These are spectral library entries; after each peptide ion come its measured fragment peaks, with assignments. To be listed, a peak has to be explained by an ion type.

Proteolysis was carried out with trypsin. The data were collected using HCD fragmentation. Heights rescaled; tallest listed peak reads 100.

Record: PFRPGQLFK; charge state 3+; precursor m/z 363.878
84.04 5 Imm-Q-NH3
84.08 68 Imm-K-NH3
86.10 61 Imm-L/I
101.07 2 Imm-Q
120.08 100 Imm-F
129.10 52 y1-H2O
130.09 42 y1-NH3
147.11 40 y1
217.13 9 a2
245.13 2 b2
276.17 2 y2-H2O
278.16 2 b5 2+
283.14 6 int PGQ
294.18 15 y2
304.18 8 int FR
342.18 9 b6 2+
384.20 2 b3-NH3
396.22 3 int PGQL
398.73 2 b7 2+
401.23 5 b3
407.26 3 y3
423.25 2 y7 2+
439.24 3 int RPGQ
496.79 13 y8 2+
555.30 3 b5
655.36 3 a6
683.36 20 b6
689.40 8 y6
768.45 8 a7
796.44 8 b7
Chance of being right: 99%